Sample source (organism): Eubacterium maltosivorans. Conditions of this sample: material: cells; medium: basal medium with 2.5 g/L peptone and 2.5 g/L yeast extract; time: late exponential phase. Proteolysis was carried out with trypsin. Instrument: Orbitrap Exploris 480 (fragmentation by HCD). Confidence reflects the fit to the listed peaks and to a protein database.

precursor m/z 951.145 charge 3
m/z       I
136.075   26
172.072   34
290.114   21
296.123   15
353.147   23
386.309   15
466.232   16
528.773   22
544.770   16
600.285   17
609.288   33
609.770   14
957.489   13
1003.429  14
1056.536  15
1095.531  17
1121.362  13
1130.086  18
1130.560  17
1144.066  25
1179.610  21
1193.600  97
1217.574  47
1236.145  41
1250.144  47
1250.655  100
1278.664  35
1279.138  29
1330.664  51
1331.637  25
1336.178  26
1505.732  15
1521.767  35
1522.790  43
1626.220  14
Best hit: TLANRETGSGTEIPLFDDRNVVIGNY
Confidence: 90%
Alternative assignments: none in contention
Chemical formula: C123H195N35O43
Bond coverage: 7 of 25
Protein match: Hydrolase (CPZ25_008270, A0A4P9C7H4)
Protein's organism: Eubacterium maltosivorans
Measured neutral mass: 2850.413 Da
Order not shown by the fragments: T1-T11, P14-V21, N25-Y26
Explained peaks:
136.075: immonium Y
172.072: internal-GN
296.123: y2
353.147: y3
466.232: y4
544.770: b11++
600.285: b12-H2O++
609.288: b12++
1144.066: b21++
1193.600: b22++
1217.574: b12
1250.144: b23++
1250.655: b23++ isotope
1278.664: b24++
1330.664: b13
1521.767: y13
1522.790: b15-H2O